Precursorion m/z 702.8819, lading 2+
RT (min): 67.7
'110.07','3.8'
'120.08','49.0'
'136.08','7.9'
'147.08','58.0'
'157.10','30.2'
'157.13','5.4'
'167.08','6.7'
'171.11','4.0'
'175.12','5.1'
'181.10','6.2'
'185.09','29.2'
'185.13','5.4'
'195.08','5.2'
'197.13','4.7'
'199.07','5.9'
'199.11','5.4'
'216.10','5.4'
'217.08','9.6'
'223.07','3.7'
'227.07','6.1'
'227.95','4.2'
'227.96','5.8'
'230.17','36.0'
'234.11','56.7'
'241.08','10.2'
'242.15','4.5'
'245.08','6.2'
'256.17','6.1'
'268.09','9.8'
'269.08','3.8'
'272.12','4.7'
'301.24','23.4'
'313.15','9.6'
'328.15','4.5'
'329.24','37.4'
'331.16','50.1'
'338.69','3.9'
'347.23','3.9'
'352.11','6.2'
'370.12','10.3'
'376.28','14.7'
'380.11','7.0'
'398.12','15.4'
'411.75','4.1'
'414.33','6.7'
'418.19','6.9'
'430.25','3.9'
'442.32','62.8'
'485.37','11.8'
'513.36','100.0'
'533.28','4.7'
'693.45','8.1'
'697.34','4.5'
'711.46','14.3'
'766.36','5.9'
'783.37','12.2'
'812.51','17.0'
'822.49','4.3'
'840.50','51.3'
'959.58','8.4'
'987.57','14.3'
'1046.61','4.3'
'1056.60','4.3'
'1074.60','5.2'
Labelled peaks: 120.08 (F immonium), 147.08 (y1), 157.10 (internal SP-CO), 157.13 (internal LA-CO), 167.08 (internal SP-H2O), 171.11 (internal PT-CO), 181.10 (internal PT-H2O), 185.09 (internal SP), 185.13 (internal LA), 199.11 (internal PT), 216.10 (y2-H2O), 217.08 (y2-NH3), 230.17 (tag ion), 234.11 (y2), 272.12 (internal SPS), 301.24 (a1), 313.15 (y3-H2O), 328.15 (internal PTE), 329.24 (b1), 331.16 (y3), 414.33 (a2), 418.19 (y4), 442.32 (b2), 485.37 (a3), 513.36 (b3), 693.45 (b5-H2O), 711.46 (b5), 812.51 (a6), 822.49 (b6-H2O), 840.50 (b6), 959.58 (a7), 987.57 (b7), 1046.61 (a8), 1056.60 (b8-H2O), 1074.60 (b8)
Match: [TMT6plex]-VLAPTEFSPSQ
How sure: firm, 99%
Theoretical neutral mass: 1403.7499 Da
Share of listed intensity explained: 80%
Cleavages seen: 9 of 10
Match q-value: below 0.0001
Source protein: Protein NipSnap (Nipsnap, Q9VXK0)
Position in protein: 263-273
Organism: Drosophila melanogaster
Observed mass: 1403.749 Da
Order not fixed by the main ion series: P4-T5

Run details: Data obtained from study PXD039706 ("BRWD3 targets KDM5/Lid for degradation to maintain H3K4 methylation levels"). In terms of species, the sample is from Drosophila melanogaster. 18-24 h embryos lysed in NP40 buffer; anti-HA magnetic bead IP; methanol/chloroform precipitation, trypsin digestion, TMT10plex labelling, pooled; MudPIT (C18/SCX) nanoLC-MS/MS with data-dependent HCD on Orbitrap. Recorded for this sample: material: embryos; time: 18-24 h after egg laying; extract: anti-HA immunoprecipitation; mixed conditions: BRWD3-HA IP and Oregon-R control IP, 3 replicates each. Enzyme: trypsin. Setup: Orbitrap Fusion, HCD.